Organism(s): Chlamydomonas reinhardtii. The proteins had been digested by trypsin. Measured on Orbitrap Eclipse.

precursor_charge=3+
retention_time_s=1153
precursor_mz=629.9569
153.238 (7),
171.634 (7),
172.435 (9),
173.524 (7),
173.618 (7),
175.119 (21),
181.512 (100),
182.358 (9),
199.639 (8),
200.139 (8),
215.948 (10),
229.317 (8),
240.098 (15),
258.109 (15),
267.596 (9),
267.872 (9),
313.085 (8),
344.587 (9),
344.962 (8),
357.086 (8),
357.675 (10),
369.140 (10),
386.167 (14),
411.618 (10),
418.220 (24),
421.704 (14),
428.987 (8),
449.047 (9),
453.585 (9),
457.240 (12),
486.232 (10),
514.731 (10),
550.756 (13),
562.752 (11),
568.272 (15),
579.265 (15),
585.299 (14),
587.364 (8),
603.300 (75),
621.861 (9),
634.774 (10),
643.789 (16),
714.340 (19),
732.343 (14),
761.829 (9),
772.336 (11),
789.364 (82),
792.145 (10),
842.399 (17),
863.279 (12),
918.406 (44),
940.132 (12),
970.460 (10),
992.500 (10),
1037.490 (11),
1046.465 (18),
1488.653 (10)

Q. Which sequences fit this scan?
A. AKEQQEQQEGEGQGWR (0.99)

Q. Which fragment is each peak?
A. y1 = 175.119 | y3 = 418.220 | y5 = 603.300 | y6 = 732.343 | y7 = 789.364 | y8 = 918.406 | y9 = 1046.465 | b2 = 200.139 | b4 = 457.240 | b5 = 585.299 | b6 = 714.340 | b6^2 = 357.675 | b7 = 842.399 | b7^2 = 421.704 | b8 = 970.460 | y7-17 = 772.336 | y9-18^2 = 514.731 | b5-17 = 568.272 | b11-17^2 = 634.774 | internal EQ-18 = 240.098 | internal EQ = 258.109 | internal EQQ = 386.167

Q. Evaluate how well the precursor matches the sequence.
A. We calculate m/z 629.9575, so the error is -1.0 ppm.

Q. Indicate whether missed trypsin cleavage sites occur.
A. Count: 1. Location: after K2.